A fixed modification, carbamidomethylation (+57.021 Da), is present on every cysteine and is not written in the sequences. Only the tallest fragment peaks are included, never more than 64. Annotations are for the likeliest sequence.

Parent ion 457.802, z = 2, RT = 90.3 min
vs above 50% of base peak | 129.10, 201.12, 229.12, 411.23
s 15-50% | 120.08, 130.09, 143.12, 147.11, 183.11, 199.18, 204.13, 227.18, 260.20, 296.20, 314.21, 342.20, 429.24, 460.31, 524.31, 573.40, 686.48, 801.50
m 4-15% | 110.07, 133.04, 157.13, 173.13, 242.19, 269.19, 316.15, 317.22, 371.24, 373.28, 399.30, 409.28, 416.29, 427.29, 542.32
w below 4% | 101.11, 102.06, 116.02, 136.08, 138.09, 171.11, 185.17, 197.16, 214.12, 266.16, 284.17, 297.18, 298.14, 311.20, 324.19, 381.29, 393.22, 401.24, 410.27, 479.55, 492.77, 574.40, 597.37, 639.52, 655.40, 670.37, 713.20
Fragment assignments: 147.11 -> y1; 260.20 -> y2; 373.28 -> y3; 460.31 -> y4; 573.40 -> y5; 686.48 -> y6; 801.50 -> y7; 229.12 -> b2; 342.20 -> b3; 542.32 -> b5; 655.40 -> b6; 129.10 -> y1-H2O; 130.09 -> y1-NH3; 242.19 -> y2-H2O; 324.19 -> b3-H2O; 524.31 -> b5-H2O; 201.12 -> a2; 314.21 -> a3; 199.18 -> internal LI-CO; 227.18 -> internal LI; 427.29 -> internal LISL; 429.24 -> internal DLIS; 101.11 -> imm(K)
Proposed peptide: IDLISLLK [very strong]
Modified residues: none
Calculated monoisotopic mass: 913.5848 Da
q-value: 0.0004
Source protein: Glycosyl hydrolase family 13 catalytic domain-containing protein (HMPREF9195_02376, A0AA87NNQ5)

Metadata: Sample conditions: organism: Treponema sp. T19; material: cell pellet. Proteins were digested with trypsin. Data were collected on Q Exactive.